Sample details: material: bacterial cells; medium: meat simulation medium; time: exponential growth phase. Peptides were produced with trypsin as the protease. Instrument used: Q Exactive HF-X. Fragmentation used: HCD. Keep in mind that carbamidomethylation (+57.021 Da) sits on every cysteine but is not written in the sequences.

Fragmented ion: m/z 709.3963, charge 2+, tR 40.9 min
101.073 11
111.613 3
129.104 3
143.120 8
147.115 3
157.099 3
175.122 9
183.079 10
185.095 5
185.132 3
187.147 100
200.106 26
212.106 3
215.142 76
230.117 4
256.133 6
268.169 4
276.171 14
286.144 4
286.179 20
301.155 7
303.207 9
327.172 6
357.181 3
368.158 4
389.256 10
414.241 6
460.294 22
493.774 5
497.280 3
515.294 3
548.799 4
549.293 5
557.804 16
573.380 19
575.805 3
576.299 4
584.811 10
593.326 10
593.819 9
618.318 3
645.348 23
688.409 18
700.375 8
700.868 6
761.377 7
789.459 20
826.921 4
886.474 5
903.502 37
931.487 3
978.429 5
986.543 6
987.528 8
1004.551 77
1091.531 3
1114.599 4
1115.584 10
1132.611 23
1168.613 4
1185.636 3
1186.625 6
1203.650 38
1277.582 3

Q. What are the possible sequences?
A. TLAQTNTDIALTR (99%)

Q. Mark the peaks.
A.
187.147: a_2+
1004.551: y_9+
215.142: b_2+
1203.650: y_11+
903.502: y_8+
200.106: AQ internal
1132.611: y_10+
460.294: y_4+
789.459: y_7+
286.179: b_3+
573.380: y_5+
688.409: y_6+
557.804: y_10-H2O++
276.171: y_2+
101.073: imm. Q
1115.584: y_10-NH3+
389.256: y_3+
593.326: y_11-H2O++
175.122: y_1+
593.819: y_11-NH3++
987.528: y_9-NH3+
301.155: AQT internal
414.241: b_4+
1186.625: y_11-NH3+
986.543: y_9-H2O+
493.774: y_9-H2O++
886.474: y_8-NH3+
230.117: QT internal
268.169: b_3-H2O+
1114.599: y_10-H2O+
1185.636: y_11-H2O+
185.132: LA internal
212.106: QT-H2O internal
497.280: b_5-H2O+
515.294: b_5+
Probable second peptide in the scan: SPAALNMDVDAEGK, charge 2, m/z 709.35; its peaks: y_1+ 147.115, b_2+ 185.095, b_3+ 256.133, b_4+ 327.172, y_6+ 618.318, y_9+ 978.429